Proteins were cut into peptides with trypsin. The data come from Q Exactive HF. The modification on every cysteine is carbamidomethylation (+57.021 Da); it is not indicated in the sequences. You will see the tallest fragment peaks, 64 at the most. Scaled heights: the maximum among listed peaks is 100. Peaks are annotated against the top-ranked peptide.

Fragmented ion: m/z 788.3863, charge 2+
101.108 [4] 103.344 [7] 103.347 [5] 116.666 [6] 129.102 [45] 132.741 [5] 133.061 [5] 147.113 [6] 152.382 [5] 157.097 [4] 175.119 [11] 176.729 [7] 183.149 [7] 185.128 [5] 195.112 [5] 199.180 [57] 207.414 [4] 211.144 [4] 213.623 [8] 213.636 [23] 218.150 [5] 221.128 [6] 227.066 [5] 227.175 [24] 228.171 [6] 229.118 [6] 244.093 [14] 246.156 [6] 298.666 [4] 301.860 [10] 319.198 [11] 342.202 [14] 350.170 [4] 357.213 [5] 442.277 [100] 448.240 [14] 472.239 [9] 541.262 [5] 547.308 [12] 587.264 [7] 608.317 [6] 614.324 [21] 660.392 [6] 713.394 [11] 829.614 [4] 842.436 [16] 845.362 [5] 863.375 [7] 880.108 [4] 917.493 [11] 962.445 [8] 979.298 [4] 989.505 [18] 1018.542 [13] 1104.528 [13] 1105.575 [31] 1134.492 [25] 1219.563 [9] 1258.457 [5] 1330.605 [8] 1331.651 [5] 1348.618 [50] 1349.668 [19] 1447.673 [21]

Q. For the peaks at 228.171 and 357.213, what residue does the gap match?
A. The match is glutamate (E): gap 129.042, residue mass 129.043.

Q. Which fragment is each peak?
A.
m/z 101.11: a1
m/z 129.10: int. VG-CO
m/z 157.10: int. VG
m/z 175.12: y1
m/z 211.14: b2-NH3
m/z 228.17: b2
m/z 229.12: int. VE
m/z 246.16: y2
m/z 357.21: b3
m/z 442.28: y4
m/z 472.24: b4
m/z 587.26: b5
m/z 614.32: y6
m/z 713.39: y7
m/z 842.44: y8
m/z 845.36: b7-H2O
m/z 863.38: b7
m/z 962.45: b8
m/z 989.51: y9
m/z 1104.53: y10
m/z 1134.49: b10
m/z 1219.56: y11
m/z 1330.61: b12
m/z 1348.62: y12
m/z 1447.67: y13

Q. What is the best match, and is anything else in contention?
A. {"KVEDDFQ(+0.98)VGDPVAR": "near certain, 99%"}

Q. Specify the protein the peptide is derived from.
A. Protocadherin Fat 4 (FAT4, A0A2B4T2G2), residues 1622 to 1635.

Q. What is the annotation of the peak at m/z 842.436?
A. m/z 842.436 is labelled y8, which refers to the last 8 residues (QVGDPVAR), charge 1+.

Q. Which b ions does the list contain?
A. b2, b3, b4, b5, b7, b8, b10 and b12.

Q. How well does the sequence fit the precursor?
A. Theoretical m/z = 788.3861, thus error = +0.3 ppm.